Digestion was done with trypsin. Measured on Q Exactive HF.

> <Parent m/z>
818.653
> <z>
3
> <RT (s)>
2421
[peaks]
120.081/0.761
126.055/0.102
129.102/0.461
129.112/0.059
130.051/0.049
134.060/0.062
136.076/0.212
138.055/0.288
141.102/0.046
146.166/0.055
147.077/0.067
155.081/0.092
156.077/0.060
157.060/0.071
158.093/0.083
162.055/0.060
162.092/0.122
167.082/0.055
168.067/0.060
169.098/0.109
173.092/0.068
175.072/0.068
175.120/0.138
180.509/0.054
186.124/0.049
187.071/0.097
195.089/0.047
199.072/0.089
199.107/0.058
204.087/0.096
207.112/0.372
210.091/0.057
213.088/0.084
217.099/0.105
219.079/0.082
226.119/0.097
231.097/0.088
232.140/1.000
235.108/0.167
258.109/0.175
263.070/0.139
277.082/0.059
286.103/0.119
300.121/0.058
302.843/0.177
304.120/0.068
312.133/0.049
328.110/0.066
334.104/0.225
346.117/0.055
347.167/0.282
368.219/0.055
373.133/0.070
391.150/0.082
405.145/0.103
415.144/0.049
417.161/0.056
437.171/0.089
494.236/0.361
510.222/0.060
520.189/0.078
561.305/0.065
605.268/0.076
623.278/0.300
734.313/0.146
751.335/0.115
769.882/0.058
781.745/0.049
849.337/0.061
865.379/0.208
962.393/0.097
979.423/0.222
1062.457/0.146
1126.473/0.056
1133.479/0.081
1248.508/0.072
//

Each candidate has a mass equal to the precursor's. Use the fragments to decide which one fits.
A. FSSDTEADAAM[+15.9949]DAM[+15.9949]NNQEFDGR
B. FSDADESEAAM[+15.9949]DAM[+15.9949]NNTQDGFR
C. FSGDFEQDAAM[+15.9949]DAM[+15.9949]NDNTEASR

Result: A, FSSDTEADAAM[+15.9949]DAM[+15.9949]NNQEFDGR. How many b and y ions match? 10 for A, 3 for B and 2 for C.

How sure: 99%
Matched peaks:
120.081	F immonium
129.112	R immonium
147.077	SS-28 internal
157.060	SS-18 internal
158.093	y1-17
175.072	SS internal
175.120	y1
187.071	AD internal
207.112	a2
213.088	TE-18 internal
217.099	b2-18
219.079	AM[+15.9949] internal
231.097	TE internal
232.140	y2
235.108	b2
258.109	QE internal
263.070	M[+15.9949]D internal
347.167	y3
405.145	DAAM[+15.9949] internal
417.161	DTEA internal
437.171	b4
494.236	y4
605.268	y5-18
623.278	y5
734.313	y6-17
751.335	y6
865.379	y7
962.393	y8-17
979.423	y8
1062.457	y9-64